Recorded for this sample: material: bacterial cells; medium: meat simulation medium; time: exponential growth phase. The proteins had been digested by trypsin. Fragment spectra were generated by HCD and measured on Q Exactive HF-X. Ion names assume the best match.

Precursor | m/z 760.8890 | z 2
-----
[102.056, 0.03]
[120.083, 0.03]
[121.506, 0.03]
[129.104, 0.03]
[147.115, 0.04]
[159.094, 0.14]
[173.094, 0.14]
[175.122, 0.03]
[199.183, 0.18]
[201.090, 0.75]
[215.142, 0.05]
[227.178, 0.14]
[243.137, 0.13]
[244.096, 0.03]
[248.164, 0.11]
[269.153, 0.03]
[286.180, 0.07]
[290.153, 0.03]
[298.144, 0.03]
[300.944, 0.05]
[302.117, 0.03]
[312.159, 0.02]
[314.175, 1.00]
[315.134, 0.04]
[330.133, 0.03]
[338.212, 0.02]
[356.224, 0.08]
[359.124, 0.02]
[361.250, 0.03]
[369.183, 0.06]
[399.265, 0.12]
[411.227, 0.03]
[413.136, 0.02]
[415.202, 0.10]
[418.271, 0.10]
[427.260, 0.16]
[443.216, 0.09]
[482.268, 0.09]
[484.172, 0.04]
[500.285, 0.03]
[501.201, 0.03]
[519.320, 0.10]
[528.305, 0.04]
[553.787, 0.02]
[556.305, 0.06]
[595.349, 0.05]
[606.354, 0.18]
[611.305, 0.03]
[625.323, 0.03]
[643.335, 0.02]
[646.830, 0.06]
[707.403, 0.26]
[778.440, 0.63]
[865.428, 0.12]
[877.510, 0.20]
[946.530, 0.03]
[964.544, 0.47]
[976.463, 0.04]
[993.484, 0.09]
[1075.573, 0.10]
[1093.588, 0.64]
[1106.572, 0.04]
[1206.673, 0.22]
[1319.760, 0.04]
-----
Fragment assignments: 102.06 Imm-E; 120.08 Imm-F; 159.09 Imm-W; 175.12 y1+; 415.20 b3+; 553.79 y9++; 646.83 y10++; 865.43 y7+; 976.46 y8-NH3+; 993.48 y8+; 1106.57 y9+
Ranked matches:
1. IDWLQGFDENKR, good
Formula: C68H101N19O21; Mass error: +14.1 ppm; Bond coverage: 5 of 11; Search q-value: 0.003; Precursor neutral mass: 1519.763 Da; Order not fixed by the main ion series: I1-D2, G6-K11
Another precursor seems to contribute: AELIESVATSTGLTK, 2+, precursor 760.42. Ions: 147.12 y1+; 201.09 b2+; 248.16 y2+; 314.18 b3+; 361.25 y3+; 418.27 y4+; 427.26 b4+; 519.32 y5+; 556.31 b5+; 606.35 y6+; 643.34 b6+; 707.40 y7+; 778.44 y8+; 877.51 y9+; 964.54 y10+; 1093.59 y11+; 1206.67 y12+; 1319.76 y13+